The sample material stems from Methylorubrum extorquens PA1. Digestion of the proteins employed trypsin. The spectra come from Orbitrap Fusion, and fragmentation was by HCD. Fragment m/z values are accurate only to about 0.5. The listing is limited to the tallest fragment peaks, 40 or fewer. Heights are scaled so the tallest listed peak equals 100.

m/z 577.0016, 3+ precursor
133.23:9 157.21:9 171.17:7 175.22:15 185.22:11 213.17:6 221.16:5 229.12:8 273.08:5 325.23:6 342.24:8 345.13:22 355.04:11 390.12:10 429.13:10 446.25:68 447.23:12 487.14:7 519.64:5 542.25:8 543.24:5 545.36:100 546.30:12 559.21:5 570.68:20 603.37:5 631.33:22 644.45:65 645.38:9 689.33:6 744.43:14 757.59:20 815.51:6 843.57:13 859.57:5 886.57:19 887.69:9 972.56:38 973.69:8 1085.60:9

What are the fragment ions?
175.22 y1, 345.13 y3, 446.25 y4, 545.36 y5, 273.08 y5++, 644.45 y6, 757.59 y7, 886.57 y8, 185.22 b2, 631.33 b6, 843.57 b8, 972.56 b9, 1085.60 b10, 157.21 a2, 603.37 a6, 815.51 a8, 744.43 b7 or y13++, 447.23 y4 13C, 546.30 y5 13C, 645.38 y6 13C, 887.69 y8 13C, 973.69 b9 13C

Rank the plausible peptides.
{"LAGPEYLVEIVVTAVR": 0.99}

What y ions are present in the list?
y1, y3, y4, y5, y6, y7 and y8.

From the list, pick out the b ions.
b2, b6, b8, b9 and b10.

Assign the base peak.
The peak at m/z 545.36 comes from y5, that is, the last 5 residues (VTAVR), charge 1+.

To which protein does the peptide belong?
Uncharacterized protein (BK022_04110, A0A1S1P3X3), residues 101 to 116 (not unique: other genes encoding it, 1).